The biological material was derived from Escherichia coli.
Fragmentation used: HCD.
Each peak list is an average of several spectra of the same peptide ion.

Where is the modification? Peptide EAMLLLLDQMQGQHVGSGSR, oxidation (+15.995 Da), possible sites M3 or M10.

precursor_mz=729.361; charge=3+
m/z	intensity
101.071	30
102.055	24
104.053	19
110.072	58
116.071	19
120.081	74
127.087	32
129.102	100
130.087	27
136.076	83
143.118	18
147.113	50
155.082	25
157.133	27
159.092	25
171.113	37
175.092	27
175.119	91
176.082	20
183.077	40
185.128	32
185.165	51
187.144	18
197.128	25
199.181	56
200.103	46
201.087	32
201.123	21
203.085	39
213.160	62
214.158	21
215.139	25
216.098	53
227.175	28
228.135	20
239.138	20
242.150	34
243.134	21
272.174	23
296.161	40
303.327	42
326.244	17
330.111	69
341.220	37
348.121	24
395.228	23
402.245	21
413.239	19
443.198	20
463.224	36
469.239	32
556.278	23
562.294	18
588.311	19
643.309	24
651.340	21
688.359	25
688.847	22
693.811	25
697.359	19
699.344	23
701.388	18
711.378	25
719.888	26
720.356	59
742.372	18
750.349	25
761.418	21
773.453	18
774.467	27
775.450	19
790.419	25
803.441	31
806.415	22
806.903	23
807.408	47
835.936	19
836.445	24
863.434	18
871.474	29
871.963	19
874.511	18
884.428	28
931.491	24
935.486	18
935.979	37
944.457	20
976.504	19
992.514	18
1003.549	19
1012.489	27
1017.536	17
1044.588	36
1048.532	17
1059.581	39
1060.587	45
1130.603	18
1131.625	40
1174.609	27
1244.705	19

The modified site is M3, giving EAM[Oxidation]LLLLDQMQGQHVGSGSR. The fragment evidence, b3 at 348.121, y13²⁺ at 693.811 and y14²⁺ at 750.349, agrees with M3 but not with M10.

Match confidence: 0.99
Identified fragments: Q immonium (101.071) | a1 (102.055) | M immonium (104.053) | H immonium (110.072) | y1 (175.119) | b2-H2O (183.077) | b2 (201.087) | b3-H2O (330.111) | b3 (348.121) | b4-H2O (443.198) | y5 (463.224) | b5-H2O (556.278) | y6 (562.294) | y13²⁺ (693.811) | y7 (699.344) | y14²⁺ (750.349) | y15²⁺ (806.903) | y16²⁺ (863.434) | y9 (884.428) | y10 (1012.489)